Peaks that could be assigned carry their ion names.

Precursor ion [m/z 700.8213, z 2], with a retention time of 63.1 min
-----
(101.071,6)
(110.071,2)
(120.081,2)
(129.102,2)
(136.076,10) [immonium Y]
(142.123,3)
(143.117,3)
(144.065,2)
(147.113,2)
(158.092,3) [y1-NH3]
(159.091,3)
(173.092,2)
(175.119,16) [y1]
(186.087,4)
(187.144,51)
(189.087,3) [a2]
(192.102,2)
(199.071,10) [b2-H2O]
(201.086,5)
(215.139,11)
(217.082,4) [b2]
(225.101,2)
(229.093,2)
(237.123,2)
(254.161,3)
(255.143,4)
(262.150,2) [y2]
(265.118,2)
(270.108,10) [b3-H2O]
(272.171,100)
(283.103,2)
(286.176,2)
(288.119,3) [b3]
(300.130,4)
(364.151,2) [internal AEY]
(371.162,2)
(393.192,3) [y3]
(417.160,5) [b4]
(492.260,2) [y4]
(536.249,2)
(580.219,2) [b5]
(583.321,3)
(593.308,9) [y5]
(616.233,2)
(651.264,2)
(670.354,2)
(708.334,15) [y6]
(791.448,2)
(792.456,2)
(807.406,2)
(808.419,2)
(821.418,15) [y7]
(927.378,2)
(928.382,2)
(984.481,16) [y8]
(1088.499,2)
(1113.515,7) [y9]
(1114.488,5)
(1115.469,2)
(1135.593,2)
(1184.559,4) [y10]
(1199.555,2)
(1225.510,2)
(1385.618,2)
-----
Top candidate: DTAEYIDTVMSR
Posterior probability: 0.99
Mods: none; Monoisotopic mass: 1399.6289 Da; Error: -0.6 ppm; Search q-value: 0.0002; Protein match: Protein translocase subunit SecY (secY, D8E041); Position in protein: 357-368; Order not fixed by the main ion series: D1-T2
Likely also present: TIANNAQWFEDHSPVDPR (3+, m/z 699.66): 215.139 = b2; 272.171 = y2; 286.176 = b3; 583.321 = y5; 670.354 = y6; 807.406 = y7

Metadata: Derived from Segatella baroniae B14. Sample details: strain: B14; material: cells; medium: M2-B. The sample was digested using trypsin. Fragmentation was carried out by HCD, with Q Exactive HF as the instrument.